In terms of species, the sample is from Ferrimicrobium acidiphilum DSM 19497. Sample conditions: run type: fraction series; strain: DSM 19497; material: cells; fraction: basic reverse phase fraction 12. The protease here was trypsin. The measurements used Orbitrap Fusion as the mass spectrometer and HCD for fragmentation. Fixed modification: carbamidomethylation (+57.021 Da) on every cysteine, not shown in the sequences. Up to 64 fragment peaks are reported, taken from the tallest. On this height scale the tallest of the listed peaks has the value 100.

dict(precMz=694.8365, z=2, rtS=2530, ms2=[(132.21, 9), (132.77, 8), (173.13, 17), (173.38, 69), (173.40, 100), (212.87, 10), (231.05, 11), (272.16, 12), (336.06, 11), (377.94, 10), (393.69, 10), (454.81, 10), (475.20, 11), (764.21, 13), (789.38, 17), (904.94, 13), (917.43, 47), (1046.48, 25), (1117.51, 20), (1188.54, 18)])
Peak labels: [(789.38, "y7"), (917.43, "y9 +GA"), (1046.48, "y10 +Q[Deamidated]"), (1117.51, "y11 +A"), (1188.54, "y12 +A"), (272.16, "b3 +SLA"), (173.13, "a2")]
Putative IDs:
#1 SLAAQ[Deamidated]GADLEGEAR, strong
PTMs: deamidation on Q5
Molecular formula: C56H93N17O24
Calculated monoisotopic mass: 1387.6579 Da
Intensity explained: 35%
Backbone bonds with an ion: 5 of 13
Protein's organism: Ferrimicrobium acidiphilum
Observed mass: 1387.658 Da